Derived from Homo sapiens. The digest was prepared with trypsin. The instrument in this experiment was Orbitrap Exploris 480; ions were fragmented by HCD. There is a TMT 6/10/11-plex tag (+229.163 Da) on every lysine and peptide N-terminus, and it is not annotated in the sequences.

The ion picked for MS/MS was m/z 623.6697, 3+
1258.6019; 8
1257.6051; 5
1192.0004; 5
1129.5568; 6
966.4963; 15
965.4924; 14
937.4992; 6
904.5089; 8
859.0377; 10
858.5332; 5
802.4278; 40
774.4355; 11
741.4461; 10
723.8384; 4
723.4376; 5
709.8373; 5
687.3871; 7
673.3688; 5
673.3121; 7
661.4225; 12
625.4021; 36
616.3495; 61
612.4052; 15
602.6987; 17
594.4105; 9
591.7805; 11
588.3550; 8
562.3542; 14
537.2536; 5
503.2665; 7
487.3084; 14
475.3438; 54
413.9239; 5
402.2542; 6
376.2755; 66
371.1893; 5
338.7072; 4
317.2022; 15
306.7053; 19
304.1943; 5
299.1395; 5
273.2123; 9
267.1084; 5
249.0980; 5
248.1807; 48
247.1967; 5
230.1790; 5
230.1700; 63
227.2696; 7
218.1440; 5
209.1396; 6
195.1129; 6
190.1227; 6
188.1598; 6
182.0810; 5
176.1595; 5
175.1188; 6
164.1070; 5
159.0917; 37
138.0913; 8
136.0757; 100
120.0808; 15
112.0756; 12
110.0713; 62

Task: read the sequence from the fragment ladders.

Converting the precursor at m/z 623.6697 (3+) to neutral mass gives 1867.987 Da.

y ladder from the C-terminus, baseline water + proton = 19.018:
y1 376.2755: +357.2577 = K(+229.16)
y2 475.3438: +99.0683 = V
y3 612.4052: +137.0614 = H
y4 741.4461: +129.0409 = E
y5 904.5089: +163.0628 = Y
MH+ minus the last y ion: 964.49 = a gap (residues unknown)

From a start of one proton (1.007), the b ions read from the N-terminal end:
b? 487.3084: +486.3011 = a gap that may be R + T, after taking off the terminal +229.16 (this step gives no order)
b? 616.3495: +129.0411 = E
b? 802.4278: +186.0783 = W
b? 965.4924: +163.0646 = Y
b? 1257.6051: +292.1127 = a gap that may be E + Y (this step gives no order)
Gap from the last b ion to MH+ - H2O: 593.38 = a gap (residues unknown)

Together the steps give [486.3011 Da]EWYYEHVK, with each open stretch written as its mass.

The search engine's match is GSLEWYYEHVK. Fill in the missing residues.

486.3011 = [TMT6plex]-GSL (calculated 486.300)
Whole peptide: calculated 1867.987 Da, measured 1867.987.

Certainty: 0.98
What each peak is:
110.0713  imm. H
136.0757  imm. Y
159.0917  imm. W
230.1700  tag ion
249.0980  internal-EH-H2O
267.1084  internal-EH
306.7053  y(3)^2
376.2755  y(1)
475.3438  y(2)
487.3084  b(3)
588.3550  a(4)
612.4052  y(3)
616.3495  b(4)
723.4376  y(4)-H2O
741.4461  y(4)
774.4355  a(5)
802.4278  b(5)
904.5089  y(5)
937.4992  a(6)
965.4924  b(6)
966.4963  b(6)+i
1257.6051  b(8)